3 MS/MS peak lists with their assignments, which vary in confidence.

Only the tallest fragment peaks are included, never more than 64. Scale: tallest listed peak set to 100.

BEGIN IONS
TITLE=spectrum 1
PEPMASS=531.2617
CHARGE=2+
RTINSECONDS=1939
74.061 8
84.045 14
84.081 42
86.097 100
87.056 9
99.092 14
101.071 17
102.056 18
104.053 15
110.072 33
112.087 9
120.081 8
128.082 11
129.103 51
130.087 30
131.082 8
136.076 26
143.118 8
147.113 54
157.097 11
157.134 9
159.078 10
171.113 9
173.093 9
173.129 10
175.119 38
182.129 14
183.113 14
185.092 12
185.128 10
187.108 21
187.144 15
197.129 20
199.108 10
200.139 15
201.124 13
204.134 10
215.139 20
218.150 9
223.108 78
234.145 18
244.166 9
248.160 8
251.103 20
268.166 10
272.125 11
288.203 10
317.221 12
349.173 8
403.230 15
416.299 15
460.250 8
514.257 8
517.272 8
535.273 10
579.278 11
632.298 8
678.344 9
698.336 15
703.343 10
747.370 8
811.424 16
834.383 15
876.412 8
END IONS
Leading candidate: SYLYK[+58.0055]DSK (confidence 75%)
Ion assignments:
imm(L/I)	86.097
a_2	223.108
y_1	147.113
y_1-H2O	129.103
imm(K-NH3)	84.081
y_1-NH3	130.087
imm(Y)	136.076
b_2	251.103
y_2	234.145
y_6	811.424
y_5	698.336
y_4	535.273
y_3	349.173

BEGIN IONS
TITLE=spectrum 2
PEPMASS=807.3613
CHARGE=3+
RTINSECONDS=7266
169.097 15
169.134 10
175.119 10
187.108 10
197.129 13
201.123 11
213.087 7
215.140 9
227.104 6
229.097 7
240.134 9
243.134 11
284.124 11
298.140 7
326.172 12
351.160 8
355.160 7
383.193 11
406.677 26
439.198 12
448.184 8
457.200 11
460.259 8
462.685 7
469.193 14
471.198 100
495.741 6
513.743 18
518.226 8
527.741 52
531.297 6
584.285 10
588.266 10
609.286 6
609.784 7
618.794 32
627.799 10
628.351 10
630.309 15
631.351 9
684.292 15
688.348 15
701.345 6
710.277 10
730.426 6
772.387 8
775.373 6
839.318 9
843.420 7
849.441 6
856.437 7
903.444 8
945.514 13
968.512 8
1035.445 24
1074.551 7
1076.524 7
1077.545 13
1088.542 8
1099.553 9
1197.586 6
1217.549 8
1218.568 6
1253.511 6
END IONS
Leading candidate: M[+15.9949]NREHQELLSMPVEFDYEH (confidence 90%) or MNREH[+15.9949]QELLSMPVEFDYEH (confidence 5%)
These differ only in where the modification sits.
Ion assignments under the best match:
b_7 2+	471.198
b_8 2+	527.741
b_10-H2O 2+	618.794
b_6 2+	406.677
y_8	1035.445
b_5	684.292
int. PV	197.129
int. PVE	326.172
int. EL	243.134
int. LS	201.123
b_10 2+	627.799
b_9 2+	584.285
int. PV-CO	169.134
y_5	710.277
int. PVEFD	588.266
int. EL-CO	215.140
y_6	839.318
y_3	448.184
y_8 2+	518.226
b_7-NH3 2+	462.685
y_10	1253.511

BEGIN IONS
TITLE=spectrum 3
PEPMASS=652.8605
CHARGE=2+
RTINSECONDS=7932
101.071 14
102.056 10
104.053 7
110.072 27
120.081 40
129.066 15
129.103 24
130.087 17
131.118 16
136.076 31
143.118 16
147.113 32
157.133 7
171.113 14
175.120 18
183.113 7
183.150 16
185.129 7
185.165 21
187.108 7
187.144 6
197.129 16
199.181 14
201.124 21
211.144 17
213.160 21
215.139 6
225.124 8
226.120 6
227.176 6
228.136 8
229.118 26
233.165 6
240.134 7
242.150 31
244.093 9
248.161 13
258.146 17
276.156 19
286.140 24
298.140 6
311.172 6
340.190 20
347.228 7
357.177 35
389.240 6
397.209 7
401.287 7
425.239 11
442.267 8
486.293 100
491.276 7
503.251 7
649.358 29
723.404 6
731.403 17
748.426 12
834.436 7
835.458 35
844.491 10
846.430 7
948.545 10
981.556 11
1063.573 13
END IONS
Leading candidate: AGLDLSVYPLEK (confidence 99%)
Ion assignments:
y_4	486.293
b_4	357.177
y_7	835.458
y_1	147.113
imm(Y)	136.076
b_3	242.150
y_5	649.358
int. LD	229.118
y_1-H2O	129.103
int. GLD	286.140
int. LS	201.124
int. PLE	340.190
y_2	276.156
y_2-H2O	258.146
y_6-NH3	731.403
int. PL	211.144
y_1-NH3	130.087
int. PL-CO	183.150
int. GL-CO	143.118
b_2	129.066
a_2	101.071
int. GL	171.113
y_9	1063.573
y_6	748.426
y_8	948.545
imm(E)	102.056
int. SV	187.108
int. YPLE	503.251
int. LS-H2O	183.113
y_3	389.240

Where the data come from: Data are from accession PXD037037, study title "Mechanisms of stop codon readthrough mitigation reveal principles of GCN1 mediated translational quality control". The study's record names Caenorhabditis elegans and Homo sapiens. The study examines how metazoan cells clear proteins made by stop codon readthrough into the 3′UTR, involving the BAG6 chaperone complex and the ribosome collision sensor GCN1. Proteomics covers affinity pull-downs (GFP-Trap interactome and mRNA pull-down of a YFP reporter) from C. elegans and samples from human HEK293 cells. The peptides result from digestion with trypsin. Note that the data were acquired on Q Exactive HF with HCD fragmentation.